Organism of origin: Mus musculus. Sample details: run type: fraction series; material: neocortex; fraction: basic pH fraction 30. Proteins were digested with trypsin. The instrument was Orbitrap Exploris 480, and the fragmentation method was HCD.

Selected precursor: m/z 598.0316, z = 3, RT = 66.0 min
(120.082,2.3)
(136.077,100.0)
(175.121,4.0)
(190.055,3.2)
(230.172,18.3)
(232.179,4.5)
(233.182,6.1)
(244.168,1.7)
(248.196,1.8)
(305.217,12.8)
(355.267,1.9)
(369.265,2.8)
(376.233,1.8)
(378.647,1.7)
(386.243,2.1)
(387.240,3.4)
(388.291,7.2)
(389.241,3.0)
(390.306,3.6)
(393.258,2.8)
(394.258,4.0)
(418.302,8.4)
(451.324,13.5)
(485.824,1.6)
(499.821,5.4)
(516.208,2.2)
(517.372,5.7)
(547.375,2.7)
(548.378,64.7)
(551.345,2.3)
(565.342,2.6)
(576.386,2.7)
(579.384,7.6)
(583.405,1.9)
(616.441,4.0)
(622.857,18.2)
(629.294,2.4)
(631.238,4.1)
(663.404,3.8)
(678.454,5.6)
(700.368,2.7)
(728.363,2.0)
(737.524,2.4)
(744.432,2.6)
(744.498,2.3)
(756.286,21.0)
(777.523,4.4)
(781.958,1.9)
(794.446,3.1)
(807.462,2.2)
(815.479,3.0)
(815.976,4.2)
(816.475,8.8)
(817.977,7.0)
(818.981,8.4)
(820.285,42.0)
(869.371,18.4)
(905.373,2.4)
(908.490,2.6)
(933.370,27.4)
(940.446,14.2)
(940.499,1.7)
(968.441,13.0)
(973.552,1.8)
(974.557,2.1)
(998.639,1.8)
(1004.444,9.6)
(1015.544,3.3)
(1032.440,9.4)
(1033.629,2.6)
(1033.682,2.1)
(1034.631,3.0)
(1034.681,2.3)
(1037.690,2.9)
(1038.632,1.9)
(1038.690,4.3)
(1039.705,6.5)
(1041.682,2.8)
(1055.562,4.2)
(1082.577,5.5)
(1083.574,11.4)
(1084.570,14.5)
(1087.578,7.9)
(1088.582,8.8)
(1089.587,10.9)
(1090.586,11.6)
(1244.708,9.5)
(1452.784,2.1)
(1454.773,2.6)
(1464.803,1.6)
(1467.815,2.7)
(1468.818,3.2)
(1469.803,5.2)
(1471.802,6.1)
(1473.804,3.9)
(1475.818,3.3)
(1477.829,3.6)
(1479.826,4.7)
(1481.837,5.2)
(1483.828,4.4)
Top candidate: [TMTpro]-K[TMTpro]FNMDPK[TMTpro] (confidence 99%)
Elemental formula: C63[13C]21H137N13[15N]6O20S; Precursor error: +10.9 ppm; Intensity explained: 20%; Backbone bonds with an ion: 6 of 6; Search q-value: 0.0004; Precursor neutral mass: 1791.073 Da; Stretches of unproven order: none
What each peak is: 120.082: imm F, 305.217: cleaved tag, 369.265: b1 2+, 451.324: y1, 499.821: b3 2+, 548.378: y2, 565.342: b4 2+, 622.857: b5 2+, 663.404: y3, 737.524: b1, 794.446: y4, 908.490: y5, 998.639: b3, 1055.562: y6, 1244.708: b5